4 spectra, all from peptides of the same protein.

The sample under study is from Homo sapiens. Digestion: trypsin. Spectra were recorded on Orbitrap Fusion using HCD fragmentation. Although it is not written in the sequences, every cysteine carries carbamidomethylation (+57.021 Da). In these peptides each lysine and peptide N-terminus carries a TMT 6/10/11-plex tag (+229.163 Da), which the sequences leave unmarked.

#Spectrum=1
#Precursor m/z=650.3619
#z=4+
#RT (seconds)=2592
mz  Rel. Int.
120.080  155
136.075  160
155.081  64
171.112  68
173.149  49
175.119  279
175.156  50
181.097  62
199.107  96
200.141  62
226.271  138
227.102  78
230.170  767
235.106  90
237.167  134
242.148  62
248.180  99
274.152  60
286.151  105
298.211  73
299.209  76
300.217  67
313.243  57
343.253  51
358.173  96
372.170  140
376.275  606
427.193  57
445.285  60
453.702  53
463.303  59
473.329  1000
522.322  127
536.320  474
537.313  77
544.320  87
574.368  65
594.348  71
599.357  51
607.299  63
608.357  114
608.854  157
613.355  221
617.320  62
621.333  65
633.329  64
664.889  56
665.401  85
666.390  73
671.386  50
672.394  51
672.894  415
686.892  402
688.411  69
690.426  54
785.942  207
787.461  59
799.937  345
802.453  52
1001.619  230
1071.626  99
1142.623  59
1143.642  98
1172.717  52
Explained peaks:
- y2, 473.33
- intact tag, 230.17
- y1, 376.28
- b6^2+, 536.32
- b9^2+, 686.89
- b11^2+, 799.94
- b8^2+, 613.36
- immonium F, 120.08
- y2^2+, 237.17
- b6, 1071.63
- int PT, 199.11
- int PE, 227.10
- y4, 688.41
- int PT-CO, 171.11
- y3, 574.37
- int GP, 155.08
- b4, 617.32
- int PT-H2O, 181.10
- int PTNN, 427.19
- y5, 802.45
- y4-NH3, 671.39
Hits:
* GWSGPKPGFPEPTNNTPK (confidence 0.99)

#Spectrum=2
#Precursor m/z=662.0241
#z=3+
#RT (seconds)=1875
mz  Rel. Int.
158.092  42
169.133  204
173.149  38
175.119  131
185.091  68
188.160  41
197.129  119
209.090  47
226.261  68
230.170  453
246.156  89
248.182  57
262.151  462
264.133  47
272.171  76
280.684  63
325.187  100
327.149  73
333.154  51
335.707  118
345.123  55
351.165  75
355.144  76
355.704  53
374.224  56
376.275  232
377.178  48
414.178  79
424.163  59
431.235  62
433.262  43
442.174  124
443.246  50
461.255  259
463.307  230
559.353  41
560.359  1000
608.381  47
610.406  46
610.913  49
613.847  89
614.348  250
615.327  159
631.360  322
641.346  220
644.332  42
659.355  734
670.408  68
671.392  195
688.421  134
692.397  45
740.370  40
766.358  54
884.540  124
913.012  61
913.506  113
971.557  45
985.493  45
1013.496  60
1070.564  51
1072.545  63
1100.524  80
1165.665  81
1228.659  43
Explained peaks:
- y3, 560.36
- b5, 659.36
- intact tag, 230.17
- a5, 631.36
- b3, 461.26
- y1, 376.28
- y2, 463.31
- b5-H2O, 641.35
- int PV-CO, 169.13
- y4-NH3, 671.39
- y4, 688.42
- y6, 884.54
- int PPCS, 442.17
- int PV, 197.13
- y4-H2O^2+, 335.71
- int PVQ, 325.19
- b9, 1100.52
- y3-NH3^2+, 272.17
- int PPC, 355.14
- y4-H2O, 670.41
- int SP, 185.09
- y3^2+, 280.68
- b8, 1013.50
- b2, 374.22
- int PCS, 345.12
- b3-H2O, 443.25
- a8, 985.49
- a3, 433.26
- y9, 1228.66
Hits:
* GSSPTPPCSPVQPSK (confidence 0.99)

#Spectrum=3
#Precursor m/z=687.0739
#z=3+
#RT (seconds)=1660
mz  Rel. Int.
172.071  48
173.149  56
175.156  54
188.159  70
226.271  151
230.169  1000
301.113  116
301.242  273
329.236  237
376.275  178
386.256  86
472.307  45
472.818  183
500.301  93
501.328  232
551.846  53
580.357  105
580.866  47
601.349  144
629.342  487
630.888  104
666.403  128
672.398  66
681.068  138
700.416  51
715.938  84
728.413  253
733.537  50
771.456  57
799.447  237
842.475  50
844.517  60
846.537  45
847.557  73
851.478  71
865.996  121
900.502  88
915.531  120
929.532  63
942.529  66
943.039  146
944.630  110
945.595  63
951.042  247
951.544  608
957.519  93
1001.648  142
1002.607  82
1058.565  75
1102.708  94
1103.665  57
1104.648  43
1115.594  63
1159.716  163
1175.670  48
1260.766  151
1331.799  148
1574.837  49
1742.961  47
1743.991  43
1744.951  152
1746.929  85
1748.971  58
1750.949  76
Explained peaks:
- intact tag, 230.17
- b4, 629.34
- a1, 301.24
- b5, 728.41
- b1, 329.24
- b6, 799.45
- y5^2+, 501.33
- y4^2+, 472.82
- y1, 376.28
- y7, 1159.72
- y8, 1260.77
- y9, 1331.80
- a4, 601.35
- y5, 1001.65
- precursor-H2O^3+, 681.07
- y9^2+, 666.40
- y13^2+, 866.00
- int GNE, 301.11
- y4, 944.63
- y7^2+, 580.36
- y8^2+, 630.89
- y6, 1102.71
- b3, 500.30
- b8, 957.52
- b7, 900.50
- b2, 386.26
- y10^2+, 715.94
- b9, 1058.57
- b10, 1115.59
- y11-H2O^2+, 771.46
- y6^2+, 551.85
- a5, 700.42
- b13^2+, 842.48
- y2, 733.54
- int GN, 172.07
- a3, 472.31
Hits:
* VGNEVATGTGPNKK (confidence 0.99)

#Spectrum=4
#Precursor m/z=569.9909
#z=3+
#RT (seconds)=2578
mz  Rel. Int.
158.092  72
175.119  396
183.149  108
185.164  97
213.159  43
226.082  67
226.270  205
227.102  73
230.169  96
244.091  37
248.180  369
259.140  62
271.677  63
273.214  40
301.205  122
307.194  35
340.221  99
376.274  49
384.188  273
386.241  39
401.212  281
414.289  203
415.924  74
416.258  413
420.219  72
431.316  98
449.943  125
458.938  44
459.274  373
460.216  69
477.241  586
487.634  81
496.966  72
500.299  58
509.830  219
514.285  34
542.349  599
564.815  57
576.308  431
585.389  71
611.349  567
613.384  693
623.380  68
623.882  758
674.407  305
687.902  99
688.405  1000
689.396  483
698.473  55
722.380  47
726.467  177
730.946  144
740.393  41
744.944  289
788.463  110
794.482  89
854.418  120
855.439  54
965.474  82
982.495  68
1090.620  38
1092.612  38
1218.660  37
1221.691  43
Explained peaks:
- b4, 613.38
- b3, 542.35
- y5, 611.35
- y1, 175.12
- y3, 401.21
- y3-NH3, 384.19
- b2, 414.29
- b5, 726.47
- b1, 301.21
- intact tag, 230.17
- y8-NH3, 965.47
- y1-NH3, 158.09
- a4, 585.39
- y8, 982.50
- a5, 698.47
- y6-H2O, 722.38
- y6, 740.39
- a1, 273.21
Hits:
* ALQALQNEPIPER (confidence 0.99)

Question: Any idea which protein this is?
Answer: Double-stranded RNA-binding protein Staufen homolog 2 (STAU2, Q9NUL3).

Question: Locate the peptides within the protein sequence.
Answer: ALQALQNEPIPER (175-187), VGNEVATGTGPNKK (346-359), GWSGPKPGFPEPTNNTPK (393-410), GSSPTPPCSPVQPSK (484-498).

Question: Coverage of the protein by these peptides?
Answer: 60/570 residues (11%).